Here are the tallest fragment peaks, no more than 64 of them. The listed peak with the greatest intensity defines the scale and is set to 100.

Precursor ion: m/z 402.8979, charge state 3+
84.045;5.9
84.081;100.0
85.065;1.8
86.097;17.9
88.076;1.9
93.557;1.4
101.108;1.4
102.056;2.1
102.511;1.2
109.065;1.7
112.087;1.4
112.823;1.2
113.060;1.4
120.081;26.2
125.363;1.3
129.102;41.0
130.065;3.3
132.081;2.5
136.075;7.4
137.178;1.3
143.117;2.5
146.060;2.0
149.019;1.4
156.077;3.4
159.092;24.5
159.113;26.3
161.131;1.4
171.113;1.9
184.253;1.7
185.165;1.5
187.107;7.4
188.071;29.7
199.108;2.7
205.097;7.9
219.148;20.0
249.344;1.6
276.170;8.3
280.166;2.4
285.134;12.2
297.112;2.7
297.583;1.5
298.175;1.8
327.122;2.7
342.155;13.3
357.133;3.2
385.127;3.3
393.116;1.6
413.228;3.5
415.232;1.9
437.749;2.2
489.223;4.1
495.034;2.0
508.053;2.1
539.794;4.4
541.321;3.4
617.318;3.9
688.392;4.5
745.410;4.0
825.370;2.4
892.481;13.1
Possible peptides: {"KSVFKKFHW": 0.99}
Calculated mass: 1205.6709 Da | Precursor error: +0.8 ppm | Intensity explained: 46% | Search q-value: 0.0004 | Taxon: Homo sapiens | Precursor neutral mass: 1205.672 Da
Peaks accounted for:
Imm-K-NH3: 84.081
a1: 101.108
Imm-F: 120.081
Imm-W: 159.092
b2-NH3: 199.108
y1: 205.097
b3-NH3: 298.175
y2: 342.155
internal-KFH: 413.228
y3: 489.223
y8++: 539.794
internal-KKFH: 541.321
y4: 617.318
y5: 745.410
y6: 892.481

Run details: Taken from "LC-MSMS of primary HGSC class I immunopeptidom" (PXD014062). The biological source of the sample is Homo sapiens. Recorded for this sample: material: ovarian tumor tissue; clinical group: high-grade serous ovarian carcinoma; extract: MHC class I immunoprecipitated peptides (W6/32). Peptides analyzed as is, no protease digest. The peptides were measured on Q Exactive HF.